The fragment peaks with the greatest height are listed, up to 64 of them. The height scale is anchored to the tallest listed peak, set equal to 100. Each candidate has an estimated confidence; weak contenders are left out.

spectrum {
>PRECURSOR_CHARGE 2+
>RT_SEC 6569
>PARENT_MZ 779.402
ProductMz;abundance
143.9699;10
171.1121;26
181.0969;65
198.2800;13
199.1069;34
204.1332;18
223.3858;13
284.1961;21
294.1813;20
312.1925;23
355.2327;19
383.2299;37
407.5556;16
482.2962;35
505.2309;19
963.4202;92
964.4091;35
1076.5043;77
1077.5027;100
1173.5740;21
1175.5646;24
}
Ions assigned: 204.13 = y2 +GK; 505.23 = y5 +GDE; 963.42 = y9; 1076.50 = y10 +I; 1175.56 = y11 +V; 199.11 = b2 +PT; 312.19 = b3 +L; 383.23 = b4 +A; 482.30 = b5 +V; 181.10 = b2-18; 294.18 = b3-18; 171.11 = a2; 284.20 = a3; 355.23 = a4; 1077.50 = y10+i
What it could be:
#1 PTLAVIGSQWGDEGK (0.99)
Modifications: none; Molecular formula: C69H108N18O23; Share of listed intensity explained: 85%; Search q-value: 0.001; Source protein: Adenylosuccinate synthetase (purA, R9T7D2); Residues: 2-16; Residues the ladder does not order: P1-T2, G7-W10, G11-E13, G14-K15

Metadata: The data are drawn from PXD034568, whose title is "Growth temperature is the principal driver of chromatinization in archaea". Recorded for this sample: organism: Methanomassiliicoccus luminyensis; strain: DSM 25720; material: cells; extract: whole cell extract; time: 10 days growth. Digestion protease: trypsin. Instrument: Q Exactive, HCD.